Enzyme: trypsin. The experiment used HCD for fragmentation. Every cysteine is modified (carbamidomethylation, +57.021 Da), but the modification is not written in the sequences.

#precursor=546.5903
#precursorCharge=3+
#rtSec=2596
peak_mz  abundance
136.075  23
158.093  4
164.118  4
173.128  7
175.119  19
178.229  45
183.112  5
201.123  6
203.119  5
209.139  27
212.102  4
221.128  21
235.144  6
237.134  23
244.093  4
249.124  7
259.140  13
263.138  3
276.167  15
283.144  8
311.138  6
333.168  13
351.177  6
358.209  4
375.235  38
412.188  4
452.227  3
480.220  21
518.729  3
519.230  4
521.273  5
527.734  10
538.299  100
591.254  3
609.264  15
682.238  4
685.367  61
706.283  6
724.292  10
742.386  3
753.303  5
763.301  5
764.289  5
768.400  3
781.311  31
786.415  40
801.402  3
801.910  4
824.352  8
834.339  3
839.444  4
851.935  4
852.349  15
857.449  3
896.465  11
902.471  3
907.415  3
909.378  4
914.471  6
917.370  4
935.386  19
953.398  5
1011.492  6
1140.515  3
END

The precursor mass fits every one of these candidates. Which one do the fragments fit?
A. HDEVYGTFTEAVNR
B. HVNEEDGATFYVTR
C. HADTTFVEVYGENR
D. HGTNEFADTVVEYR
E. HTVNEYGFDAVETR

B, HVNEEDGATFYVTR. A count of matched b and y ions gives 1 for A, 16 for B, 1 for C, 1 for D and 3 for E.

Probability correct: 99%
Fragment ions: {"y1": 175.119, "y2": 276.167, "y3": 375.235, "y4": 538.299, "y5": 685.367, "y6": 786.415, "y7": 857.449, "y8": 914.471, "b2": 237.134, "b3": 351.177, "b4": 480.220, "b5": 609.264, "b6": 724.292, "b7": 781.311, "b8": 852.349, "b9": 953.398, "y1-NH3": 158.093, "y2-NH3": 259.140, "y3-NH3": 358.209, "y4-NH3": 521.273, "y6-H2O": 768.400, "y7-H2O": 839.444, "y8-H2O": 896.465, "y9-H2O": 1011.492, "b3-H2O": 333.168, "b5-H2O": 591.254, "b6-H2O": 706.283, "b7-H2O": 763.301, "b7-NH3": 764.289, "b8-H2O": 834.339, "b9-H2O": 935.386, "a2": 209.139, "a4": 452.227, "a8": 824.352, "internal VT-CO": 173.128, "internal VT-H2O": 183.112, "internal VT": 201.123, "internal TF-CO": 221.128, "internal YV-CO": 235.144, "internal NE": 244.093, "internal TF": 249.124, "internal YV": 263.138, "internal FY-CO": 283.144, "internal FY": 311.138, "internal TFY": 412.188, "Y immonium": 136.075}